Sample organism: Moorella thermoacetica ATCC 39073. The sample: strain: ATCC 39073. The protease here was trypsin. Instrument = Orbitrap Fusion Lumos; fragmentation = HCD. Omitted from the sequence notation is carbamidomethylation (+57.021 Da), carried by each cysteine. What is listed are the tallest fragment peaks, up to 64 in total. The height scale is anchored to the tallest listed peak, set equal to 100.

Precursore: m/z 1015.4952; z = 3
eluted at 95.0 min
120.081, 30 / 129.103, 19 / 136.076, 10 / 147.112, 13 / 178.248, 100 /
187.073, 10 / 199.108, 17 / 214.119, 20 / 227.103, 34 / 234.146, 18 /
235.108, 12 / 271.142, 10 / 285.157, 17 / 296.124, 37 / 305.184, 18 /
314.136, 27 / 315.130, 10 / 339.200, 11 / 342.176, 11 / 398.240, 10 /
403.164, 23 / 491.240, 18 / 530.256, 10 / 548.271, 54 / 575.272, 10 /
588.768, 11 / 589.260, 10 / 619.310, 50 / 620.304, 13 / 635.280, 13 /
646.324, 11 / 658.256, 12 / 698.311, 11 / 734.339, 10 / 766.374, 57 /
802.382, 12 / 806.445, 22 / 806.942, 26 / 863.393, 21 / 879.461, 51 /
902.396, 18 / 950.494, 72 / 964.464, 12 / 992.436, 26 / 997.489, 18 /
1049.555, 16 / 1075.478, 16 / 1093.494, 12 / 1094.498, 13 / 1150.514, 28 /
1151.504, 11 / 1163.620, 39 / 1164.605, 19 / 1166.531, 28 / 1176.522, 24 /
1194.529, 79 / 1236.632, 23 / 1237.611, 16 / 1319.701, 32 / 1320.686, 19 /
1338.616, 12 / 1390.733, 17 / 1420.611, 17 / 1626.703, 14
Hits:
- GEEYRVEETTPESFAGVNVALFAGGEASK | 90%
Mods: none
Formula: C133H202N34O48
Cleavages seen: 21 of 28
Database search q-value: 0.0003
Species: Moorella thermoacetica
Observed mass: 3043.464 Da
Order taken from the database: G1-E2, E3-R5, P11-E12, S13-F14, G16-V17, G25-E26
Marked peaks: 120.081 = imm F, 129.103 = y1-H2O, 136.076 = imm Y, 147.112 = y1, 187.073 = b2, 199.108 = int. TP, 214.119 = int. VN, 227.103 = int. PE, 234.146 = y2, 235.108 = int. SF, 271.142 = int. GVN, 285.157 = int. NVA, 296.124 = int. PES-H2O, 305.184 = y3, 314.136 = int. PES, 315.130 = int. AGGE, 342.176 = int. AGVN, 398.240 = int. NVAL, 491.240 = y5, 530.256 = y6-H2O, 548.271 = y6, 588.768 = b10-H2O(2+), 589.260 = b10-NH3(2+), 619.310 = y7, 635.280 = b5, 734.339 = b6, 766.374 = y8, 863.393 = b7, 879.461 = y9, 950.494 = y10, 992.436 = b8, 1049.555 = y11, 1075.478 = b9-H2O, 1093.494 = b9, 1094.498 = b9 iso1, 1163.620 = y12, 1166.531 = a10, 1176.522 = b10-H2O, 1194.529 = b10, 1319.701 = y14, 1390.733 = y15, 1420.611 = b12